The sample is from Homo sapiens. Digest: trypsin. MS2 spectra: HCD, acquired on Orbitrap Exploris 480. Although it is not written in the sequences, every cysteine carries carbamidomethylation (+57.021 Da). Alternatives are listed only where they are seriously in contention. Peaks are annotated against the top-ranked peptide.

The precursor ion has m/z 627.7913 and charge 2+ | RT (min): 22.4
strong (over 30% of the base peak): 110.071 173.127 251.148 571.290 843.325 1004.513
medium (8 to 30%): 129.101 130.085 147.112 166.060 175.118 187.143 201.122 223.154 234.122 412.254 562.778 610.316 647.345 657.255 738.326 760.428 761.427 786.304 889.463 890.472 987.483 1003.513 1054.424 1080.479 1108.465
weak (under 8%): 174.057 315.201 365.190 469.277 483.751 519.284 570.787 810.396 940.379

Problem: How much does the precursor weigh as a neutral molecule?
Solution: 1253.568 Da, which is the difference m/z − 1.00728 multiplied by 2.

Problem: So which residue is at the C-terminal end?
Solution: Lysine (K).

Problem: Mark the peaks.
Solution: 129.101 [y1-H2O]; 130.085 [y1-NH3]; 147.112 [y1]; 174.057 [b1]; 201.122 [y2-NH3]; 315.201 [y3]; 412.254 [y4]; 469.277 [y5]; 483.751 [y9^2+]; 786.304 [b6]; 810.396 [y8]; 843.325 [b7]; 940.379 [b8]; 1080.479 [a10]; 1108.465 [b10]

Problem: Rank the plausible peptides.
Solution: [Acetyl]-MDRPDEGPPAK
Reliability: 0.99

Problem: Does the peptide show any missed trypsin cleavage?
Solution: None present.

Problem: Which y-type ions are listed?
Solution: y1, y3, y4, y5, y8 and y9.